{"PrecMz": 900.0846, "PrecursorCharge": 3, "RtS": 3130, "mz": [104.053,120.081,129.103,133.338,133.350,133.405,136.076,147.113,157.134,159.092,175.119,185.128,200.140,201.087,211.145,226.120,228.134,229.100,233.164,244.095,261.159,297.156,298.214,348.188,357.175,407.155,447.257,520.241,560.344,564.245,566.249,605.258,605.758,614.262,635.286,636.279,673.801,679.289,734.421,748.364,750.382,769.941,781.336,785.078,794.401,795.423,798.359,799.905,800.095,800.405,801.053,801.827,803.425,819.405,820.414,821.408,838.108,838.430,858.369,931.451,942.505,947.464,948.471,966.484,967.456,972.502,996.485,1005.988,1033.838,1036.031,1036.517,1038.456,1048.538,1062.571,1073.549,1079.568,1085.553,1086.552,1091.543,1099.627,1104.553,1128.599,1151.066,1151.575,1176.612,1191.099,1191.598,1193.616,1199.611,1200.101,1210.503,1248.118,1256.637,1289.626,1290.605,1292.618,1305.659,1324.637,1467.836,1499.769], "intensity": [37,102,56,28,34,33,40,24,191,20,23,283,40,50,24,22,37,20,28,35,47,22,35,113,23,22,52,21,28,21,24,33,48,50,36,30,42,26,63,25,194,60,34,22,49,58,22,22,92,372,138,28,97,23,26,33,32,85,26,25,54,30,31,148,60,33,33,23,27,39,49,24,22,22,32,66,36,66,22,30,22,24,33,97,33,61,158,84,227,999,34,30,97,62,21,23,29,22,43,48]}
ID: QNFEAHAWAGDFMNLYNELVSNK (99%)
Precursor error: +1.4 ppm
Matched intensity: 23%
Backbone bonds with an ion: 12 of 22
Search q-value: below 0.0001
From protein: DUF4836 family protein (Celly_1263, F0RGR2)
Location: 292-314
Species: Cellulophaga lytica
Observed mass: 2697.232 Da
Order not fixed by the main ion series: Q1-A7, W8-D11, N17-E18
What each peak is:
ion	m/z
imm(M)	104.053
imm(F)	120.081
y(1)-H2O	129.103
imm(Y)	136.076
y(1)	147.113
imm(W)	159.092
internal AGD	244.095
y(2)	261.159
y(3)	348.188
internal NEL	357.175
internal YNE	407.155
y(4)	447.257
internal LYNE	520.241
y(5)	560.344
b(11)-H2O++	605.258
b(11)-NH3++	605.758
b(11)++	614.262
b(12)-NH3++	679.289
b(7)-NH3	781.336
b(7)	798.359
b(14)-NH3++	801.827
y(7)	803.425
b(15)-NH3++	858.369
y(8)-H2O	948.471
y(8)	966.484
b(9)-NH3	1038.456
y(9)	1079.568
y(10)-NH3	1176.612
y(10)	1193.616
b(11)-NH3	1210.503
y(11)	1324.637

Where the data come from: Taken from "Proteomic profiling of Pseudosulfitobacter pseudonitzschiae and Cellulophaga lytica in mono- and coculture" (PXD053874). The study's record names Cellulophaga lytica and Pseudosulfitobacter pseudonitzschiae. Recorded for this sample: material: cells from agar colonies; medium: RMAR agar (1.2% agar). Digested with trypsin. Mass spectrometer: Orbitrap Exploris 480. Fragmentation method: HCD.